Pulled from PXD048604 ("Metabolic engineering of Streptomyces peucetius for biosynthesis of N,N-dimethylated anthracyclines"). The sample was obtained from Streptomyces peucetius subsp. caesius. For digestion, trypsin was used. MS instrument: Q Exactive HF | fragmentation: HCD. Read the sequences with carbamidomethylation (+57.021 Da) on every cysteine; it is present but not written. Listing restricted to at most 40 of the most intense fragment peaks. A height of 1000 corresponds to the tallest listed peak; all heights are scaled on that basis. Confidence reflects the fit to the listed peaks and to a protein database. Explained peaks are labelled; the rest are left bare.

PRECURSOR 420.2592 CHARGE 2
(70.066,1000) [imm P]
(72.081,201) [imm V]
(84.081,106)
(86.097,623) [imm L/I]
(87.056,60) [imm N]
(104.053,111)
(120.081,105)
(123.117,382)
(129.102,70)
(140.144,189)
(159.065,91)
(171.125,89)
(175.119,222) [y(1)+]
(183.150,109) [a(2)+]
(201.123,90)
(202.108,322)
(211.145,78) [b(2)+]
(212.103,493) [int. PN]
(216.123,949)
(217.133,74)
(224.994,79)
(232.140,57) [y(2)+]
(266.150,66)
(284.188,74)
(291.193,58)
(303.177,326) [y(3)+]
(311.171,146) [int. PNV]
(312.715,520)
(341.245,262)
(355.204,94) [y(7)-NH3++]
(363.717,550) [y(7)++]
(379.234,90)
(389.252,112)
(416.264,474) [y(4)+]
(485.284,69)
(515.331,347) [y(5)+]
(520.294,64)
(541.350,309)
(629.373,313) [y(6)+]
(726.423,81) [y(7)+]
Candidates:
1) IPNVLAGR | 99%
Calculated mass: 838.5025 Da | Bond coverage: 7 of 7 | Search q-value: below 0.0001 | Protein's organism: Streptomyces peucetius | Neutral mass: 838.504 Da | Residues the ladder does not order: none